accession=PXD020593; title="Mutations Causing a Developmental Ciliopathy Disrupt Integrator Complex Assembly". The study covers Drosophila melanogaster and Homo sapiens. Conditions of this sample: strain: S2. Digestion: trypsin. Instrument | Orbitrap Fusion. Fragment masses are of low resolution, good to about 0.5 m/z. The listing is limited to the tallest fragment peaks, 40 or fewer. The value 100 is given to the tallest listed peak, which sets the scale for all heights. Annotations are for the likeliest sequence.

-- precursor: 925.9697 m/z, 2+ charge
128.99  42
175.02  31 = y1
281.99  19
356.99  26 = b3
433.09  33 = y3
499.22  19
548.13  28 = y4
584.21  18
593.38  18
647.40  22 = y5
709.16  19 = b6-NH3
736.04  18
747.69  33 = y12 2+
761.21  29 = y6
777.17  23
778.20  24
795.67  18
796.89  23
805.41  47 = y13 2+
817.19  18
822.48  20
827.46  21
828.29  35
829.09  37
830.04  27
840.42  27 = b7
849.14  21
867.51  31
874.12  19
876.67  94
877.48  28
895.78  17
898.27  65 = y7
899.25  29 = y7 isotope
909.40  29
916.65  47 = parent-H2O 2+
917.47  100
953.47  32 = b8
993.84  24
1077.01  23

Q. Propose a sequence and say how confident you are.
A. LKDIQQNIHNVDEER (almost certain, 99%)

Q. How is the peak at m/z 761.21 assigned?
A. At m/z 761.21 the ion is y6, which denotes the last 6 residues (NVDEER), charge 1+.

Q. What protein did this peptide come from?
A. SAGA-associated factor 29kDa (Sgf29, Q9W2I4, Drosophila melanogaster), residues 16 to 30 (not unique: other genes encoding it, 1).

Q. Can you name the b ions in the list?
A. b3, b7 and b8.

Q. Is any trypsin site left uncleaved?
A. Yes; the enzyme missed 1, after K2.